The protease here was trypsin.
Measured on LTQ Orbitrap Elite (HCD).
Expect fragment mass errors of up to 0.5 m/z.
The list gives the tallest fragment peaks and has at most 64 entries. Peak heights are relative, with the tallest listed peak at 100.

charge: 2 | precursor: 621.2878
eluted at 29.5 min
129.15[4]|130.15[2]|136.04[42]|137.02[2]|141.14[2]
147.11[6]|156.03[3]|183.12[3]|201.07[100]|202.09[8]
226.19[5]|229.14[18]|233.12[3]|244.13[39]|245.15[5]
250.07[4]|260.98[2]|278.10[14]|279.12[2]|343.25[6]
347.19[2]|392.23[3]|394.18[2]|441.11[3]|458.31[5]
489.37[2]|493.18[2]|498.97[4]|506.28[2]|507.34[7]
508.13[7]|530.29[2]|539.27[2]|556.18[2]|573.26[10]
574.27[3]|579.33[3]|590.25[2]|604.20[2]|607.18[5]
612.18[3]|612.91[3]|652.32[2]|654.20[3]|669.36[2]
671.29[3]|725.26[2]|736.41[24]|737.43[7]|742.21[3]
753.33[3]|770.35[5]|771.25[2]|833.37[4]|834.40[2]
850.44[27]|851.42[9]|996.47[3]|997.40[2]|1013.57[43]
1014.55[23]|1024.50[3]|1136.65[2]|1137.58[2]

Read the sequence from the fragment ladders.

Neutral mass 1240.561 Da (precursor m/z 621.2878, 2+).

y ions: C-terminus first, starting mass water plus a proton (19.018):
y1 147.11: +128.09 = K/Q
y2 244.13: +97.02 = P
y3 343.25: +99.12 = V
y4 458.31: +115.06 = D
y5 573.26: +114.95 = D
y6 736.41: +163.15 = Y
y7 850.44: +114.03 = N
y8 1013.57: +163.13 = Y
What is left from the last y ion to MH+: 228.00 = a mass that would fit D + L/I, or E + V, or M + P, or N + N

The b ions, taken from the N-terminus, build up from a proton (1.007):
b2 229.14: +228.13 = a mass that would fit D + L/I, or E + V, or M + P, or N + N
b3 392.23: +163.09 = Y
b4 506.28: +114.05 = N
b5 669.36: +163.08 = Y

The steps fix <228.13>YNYDDVP(K/Q), where a mass stands for residues that they leave open.

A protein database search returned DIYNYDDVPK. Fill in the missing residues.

DI weighs 228.111, for the gap of 228.13.
Total: 1240.561 Da calculated, 1240.561 Da from the precursor.

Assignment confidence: 0.99
Assignments: y1-H2O (129.15) | immonium Y (136.04) | y1 (147.11) | a2 (201.07) | y2-H2O (226.19) | b2 (229.14) | y2 (244.13) | y5-H2O²⁺ (278.10) | y3 (343.25) | b3 (392.23) | y4 (458.31) | b4 (506.28) | y8²⁺ (507.34) | y5-NH3 (556.18) | y5 (573.26) | y5+i (574.27) | b5-NH3 (652.32) | b5 (669.36) | y6 (736.41) | y6+i (737.43) | y7-NH3 (833.37) | y7-NH3+i (834.40) | y7 (850.44) | y7+i (851.42) | y8-NH3 (996.47) | y8-NH3+i (997.40) | y8 (1013.57) | y8+i (1014.55)